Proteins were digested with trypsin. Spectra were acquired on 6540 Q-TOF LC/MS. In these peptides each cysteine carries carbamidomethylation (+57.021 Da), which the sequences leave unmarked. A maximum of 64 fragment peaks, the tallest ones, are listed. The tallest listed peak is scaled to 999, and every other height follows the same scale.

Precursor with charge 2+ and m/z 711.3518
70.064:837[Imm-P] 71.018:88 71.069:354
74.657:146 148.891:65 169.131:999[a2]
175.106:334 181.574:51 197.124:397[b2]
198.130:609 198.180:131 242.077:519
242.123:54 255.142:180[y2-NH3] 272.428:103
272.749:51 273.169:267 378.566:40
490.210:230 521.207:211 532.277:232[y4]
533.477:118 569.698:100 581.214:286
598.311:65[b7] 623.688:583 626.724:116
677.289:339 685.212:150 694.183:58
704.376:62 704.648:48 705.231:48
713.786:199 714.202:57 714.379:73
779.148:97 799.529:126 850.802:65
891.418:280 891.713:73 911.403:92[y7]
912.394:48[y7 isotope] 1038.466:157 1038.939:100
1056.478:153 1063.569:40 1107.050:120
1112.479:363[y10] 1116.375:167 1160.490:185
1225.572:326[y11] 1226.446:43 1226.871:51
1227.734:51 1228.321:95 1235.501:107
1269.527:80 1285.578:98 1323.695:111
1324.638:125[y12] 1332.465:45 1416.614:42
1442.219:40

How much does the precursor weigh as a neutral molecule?
1420.689 Da. Working: subtract the proton mass 1.00728 from the m/z, then multiply by 2.

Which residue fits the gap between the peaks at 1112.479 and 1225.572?
Measured gap 113.093 versus residue mass 113.084: a match to leucine or isoleucine (L/I).

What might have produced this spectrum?
PVLGGSSEYPYPR
Match confidence: confident, 99%

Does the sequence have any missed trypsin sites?
No site was missed.

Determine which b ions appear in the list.
b2 and b7.

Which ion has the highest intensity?
You are looking at a2 at m/z 169.131, which corresponds to the first 2 residues (PV), charge 1+, minus CO.